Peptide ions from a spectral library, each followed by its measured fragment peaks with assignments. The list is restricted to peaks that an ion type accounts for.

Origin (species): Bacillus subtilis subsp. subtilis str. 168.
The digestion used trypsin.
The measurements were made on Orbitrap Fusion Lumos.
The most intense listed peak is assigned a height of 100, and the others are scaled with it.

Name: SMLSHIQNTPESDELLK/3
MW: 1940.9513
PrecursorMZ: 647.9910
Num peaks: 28
147.113 8 y1
191.085 31 a2
219.079 15 b2
225.098 4 internal SH
332.164 4 b3
338.182 7 internal LSH
451.267 4 internal LSHI
456.223 7 b8^2
465.742 60 y8^2
493.251 6 internal HIQN
497.742 10 b9-H2O^2
498.234 6 b9-NH3^2
506.747 45 b9^2
516.266 9 y9^2
556.255 5 b5
641.987 42 p-H2O^3
669.339 7 b6
671.289 5 internal PESDEL
704.382 13 y6
797.397 18 b7
805.904 9 y14^2
833.425 9 y7
853.938 7 y15-NH3^2
862.445 30 y15^2
911.440 15 b8
930.477 100 y8
994.479 6 b9-H2O
1012.487 15 b9
Estimated probability: 99%